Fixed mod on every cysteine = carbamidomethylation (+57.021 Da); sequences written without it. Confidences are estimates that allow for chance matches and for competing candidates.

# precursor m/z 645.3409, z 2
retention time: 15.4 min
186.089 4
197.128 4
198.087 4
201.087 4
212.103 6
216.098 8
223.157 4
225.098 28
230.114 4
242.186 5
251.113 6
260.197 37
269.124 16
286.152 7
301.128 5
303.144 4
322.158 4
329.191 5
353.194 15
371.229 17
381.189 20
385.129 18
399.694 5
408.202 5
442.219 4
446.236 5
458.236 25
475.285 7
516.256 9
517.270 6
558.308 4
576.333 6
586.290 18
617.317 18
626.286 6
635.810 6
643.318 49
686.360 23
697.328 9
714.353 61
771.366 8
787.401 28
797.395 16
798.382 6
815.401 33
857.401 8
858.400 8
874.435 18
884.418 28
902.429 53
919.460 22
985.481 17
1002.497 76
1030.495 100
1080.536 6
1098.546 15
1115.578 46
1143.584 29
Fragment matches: {"y2 +LK": 260.197, "y4 +SQ": 475.285, "y5 +T": 576.333, "b3 +RTA": 329.191, "b4 +E": 458.236, "b5 +Q": 586.290, "b6 +G": 643.318, "b6 2+": 322.158, "b7 +A": 714.353, "b8 +T": 815.401, "b8 2+": 408.202, "b9 +S": 902.429, "b10 +Q": 1030.495, "b11 +L": 1143.584, "y2-H2O": 242.186, "y3-NH3": 371.229, "y11-H2O": 1115.578, "b6-NH3": 626.286, "b7-NH3": 697.328, "b8-H2O": 797.395, "b8-NH3": 798.382, "b8-NH3 2+": 399.694, "b9-H2O": 884.418, "a7": 686.360, "a8": 787.401, "a9": 874.435, "a10": 1002.497, "internal-QG": 186.089, "internal-SQ-H2O": 198.087, "internal-AE": 201.087, "internal-GAT-H2O": 212.103, "internal-SQ": 216.098, "internal-GAT": 230.114}
Assignment: RTAEQGATSQLK
Confidence: 90%
Mass error: -4.9 ppm; Matched intensity: 74%; Organism: Leishmania mexicana; Order not shown by the fragments: R1-A3

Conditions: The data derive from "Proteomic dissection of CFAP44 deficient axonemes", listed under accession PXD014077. The origin of the sample is Leishmania mexicana MHOM/GT/2001/U1103. Promastigotes extracted with 1% octylglucoside, then 1M NaCl; flagellar skeletons purified by sucrose gradient centrifugation; FASP tryptic digestion; LC-MS/MS on Q Exactive; label-free quantitation (SINQ). Sample conditions: strain: MHOM/GT/2001/U1103 Cas9 T7; material: flagellar skeletons (axonemes) of promastigotes; genotype: parental (Cas9 T7); extract: detergent- and salt-insoluble flagellar skeleton fraction. Digest: trypsin. Instrument: Q Exactive (fragmentation by HCD).